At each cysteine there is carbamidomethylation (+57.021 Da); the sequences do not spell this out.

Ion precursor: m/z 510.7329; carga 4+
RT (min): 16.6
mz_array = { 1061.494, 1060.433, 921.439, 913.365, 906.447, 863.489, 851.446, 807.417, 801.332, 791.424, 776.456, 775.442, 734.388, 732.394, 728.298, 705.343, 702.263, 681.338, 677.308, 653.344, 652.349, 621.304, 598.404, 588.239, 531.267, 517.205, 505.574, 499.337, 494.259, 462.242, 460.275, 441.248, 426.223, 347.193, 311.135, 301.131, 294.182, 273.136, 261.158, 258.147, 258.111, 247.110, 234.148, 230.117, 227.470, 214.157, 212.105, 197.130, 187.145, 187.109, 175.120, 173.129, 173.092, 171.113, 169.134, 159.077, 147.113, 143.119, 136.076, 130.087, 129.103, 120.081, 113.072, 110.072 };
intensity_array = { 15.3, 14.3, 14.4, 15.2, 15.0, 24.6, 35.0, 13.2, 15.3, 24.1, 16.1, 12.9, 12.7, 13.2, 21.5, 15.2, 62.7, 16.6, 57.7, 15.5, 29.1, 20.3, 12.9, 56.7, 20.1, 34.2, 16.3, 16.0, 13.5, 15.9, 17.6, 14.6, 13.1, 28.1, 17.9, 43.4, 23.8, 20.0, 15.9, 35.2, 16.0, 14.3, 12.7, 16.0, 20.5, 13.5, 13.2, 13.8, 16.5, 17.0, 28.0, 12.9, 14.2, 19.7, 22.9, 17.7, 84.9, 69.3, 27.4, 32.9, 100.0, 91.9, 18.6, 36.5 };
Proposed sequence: HYSEAVADREDDPNFFK
Reliability: 0.99
Chemical formula: C90H126N24O31
Bond coverage: 8 of 16
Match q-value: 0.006
Protein match: Glutamate dehydrogenase 1, mitochondrial (GLUD1, P00367)
Location: 52-68
Organism: Homo sapiens
Precursor neutral mass: 2038.902 Da
Order not fixed by the main ion series: H1-Y2, S3-E4, A7-D12, P13-N14
Identified fragments: 110.07 imm H, 120.08 imm F, 129.10 y1-H2O, 130.09 y1-NH3, 136.08 imm Y, 147.11 y1, 273.14 a2, 294.18 y2, 301.13 b2, 441.25 y3, 517.21 b4, 588.24 b5, 652.35 y5, 677.31 y11(2+)

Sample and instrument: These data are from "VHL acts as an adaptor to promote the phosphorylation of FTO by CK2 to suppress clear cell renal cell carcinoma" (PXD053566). The sample comes from Homo sapiens. Protease for the digest: trypsin. Fragment spectra were generated by HCD and measured on Q Exactive HF.